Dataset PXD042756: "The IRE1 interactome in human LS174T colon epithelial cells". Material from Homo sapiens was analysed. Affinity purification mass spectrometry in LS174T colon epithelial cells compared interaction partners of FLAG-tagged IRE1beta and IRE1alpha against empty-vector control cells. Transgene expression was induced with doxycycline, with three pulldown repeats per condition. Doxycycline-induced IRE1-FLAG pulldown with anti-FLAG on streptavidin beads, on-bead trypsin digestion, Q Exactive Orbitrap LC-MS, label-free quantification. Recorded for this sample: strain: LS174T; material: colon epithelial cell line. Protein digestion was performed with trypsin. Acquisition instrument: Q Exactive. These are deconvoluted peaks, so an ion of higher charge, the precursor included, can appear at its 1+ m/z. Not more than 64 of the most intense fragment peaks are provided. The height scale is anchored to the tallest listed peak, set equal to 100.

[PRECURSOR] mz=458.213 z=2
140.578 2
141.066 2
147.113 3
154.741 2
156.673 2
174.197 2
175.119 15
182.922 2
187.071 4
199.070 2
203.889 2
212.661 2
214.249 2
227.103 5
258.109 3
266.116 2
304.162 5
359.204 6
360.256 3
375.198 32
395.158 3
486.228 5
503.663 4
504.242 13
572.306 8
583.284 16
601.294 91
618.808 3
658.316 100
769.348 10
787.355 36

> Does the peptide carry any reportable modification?
No, there is none to report.

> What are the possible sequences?
GAEGPEAER, probability 0.99

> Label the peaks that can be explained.
y1 175.119 | internal-EG 187.071 | internal-PE 227.103 | b3 258.109 | y2 304.162 | y3 375.198 | y4-18 486.228 | y4 504.242 | y5-18 583.284 | y5 601.294 | y6 658.316 | y7-18 769.348 | y7 787.355

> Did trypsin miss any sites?
No site was missed.

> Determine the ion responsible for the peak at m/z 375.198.
m/z 375.198 is due to y3, that is, the last 3 residues (AER), charge 1+.